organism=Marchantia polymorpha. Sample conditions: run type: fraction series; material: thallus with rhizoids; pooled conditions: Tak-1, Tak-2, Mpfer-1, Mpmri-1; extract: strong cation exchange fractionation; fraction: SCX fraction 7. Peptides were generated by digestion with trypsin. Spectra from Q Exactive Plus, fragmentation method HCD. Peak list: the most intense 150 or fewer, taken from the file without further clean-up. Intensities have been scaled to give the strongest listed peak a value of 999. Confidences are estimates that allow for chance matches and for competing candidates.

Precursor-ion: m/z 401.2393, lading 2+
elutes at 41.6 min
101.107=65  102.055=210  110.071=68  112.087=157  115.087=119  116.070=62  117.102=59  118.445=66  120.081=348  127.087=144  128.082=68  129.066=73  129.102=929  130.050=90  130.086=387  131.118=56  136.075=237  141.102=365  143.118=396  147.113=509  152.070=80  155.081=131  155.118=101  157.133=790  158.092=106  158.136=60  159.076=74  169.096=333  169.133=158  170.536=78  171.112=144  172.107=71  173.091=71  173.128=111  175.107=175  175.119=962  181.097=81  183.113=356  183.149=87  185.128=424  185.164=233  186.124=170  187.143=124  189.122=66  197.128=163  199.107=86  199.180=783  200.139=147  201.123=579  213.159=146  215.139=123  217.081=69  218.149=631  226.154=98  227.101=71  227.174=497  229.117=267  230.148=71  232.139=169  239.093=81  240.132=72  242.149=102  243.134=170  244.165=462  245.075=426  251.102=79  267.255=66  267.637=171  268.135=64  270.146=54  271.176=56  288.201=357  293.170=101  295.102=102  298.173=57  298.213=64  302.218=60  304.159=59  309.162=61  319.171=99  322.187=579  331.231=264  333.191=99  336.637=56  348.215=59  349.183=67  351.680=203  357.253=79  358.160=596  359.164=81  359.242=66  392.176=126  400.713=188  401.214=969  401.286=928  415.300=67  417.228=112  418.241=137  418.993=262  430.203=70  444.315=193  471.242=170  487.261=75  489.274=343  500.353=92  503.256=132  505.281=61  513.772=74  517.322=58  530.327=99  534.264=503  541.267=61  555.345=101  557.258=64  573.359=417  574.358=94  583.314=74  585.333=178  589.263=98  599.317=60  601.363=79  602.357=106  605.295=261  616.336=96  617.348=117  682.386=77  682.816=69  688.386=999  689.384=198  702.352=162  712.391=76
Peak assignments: 147.113 is y(1)+ +K, 218.149 is y(2)+ +A, 331.231 is y(3)+ +I, 444.315 is y(4)+ +L, 573.359 is y(5)+ +E, 688.386 is y(6)+ +D, 229.117 is b(2)+ +LD, 358.160 is b(3)+ +E, 471.242 is b(4)+ +L, 129.102 is y(1)-H2O+, 130.086 is y(1)-NH3+, 200.139 is y(2)-H2O+, 555.345 is y(5)-H2O+, 201.123 is a(2)+, 298.213 is int LIA, 101.107 is immonium K, 102.055 is immonium E, 359.164 is b(3)+ 13C, 574.358 is y(5)+ 13C, 689.384 is y(6)+ 13C
Best candidate: LDELIAK (high, 99%)
Modified residues: none; Theoretical neutral mass: 800.4644 Da; Share of listed intensity explained: 26%; Bond coverage: 6 of 6; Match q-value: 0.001; Precursor neutral mass: 800.464 Da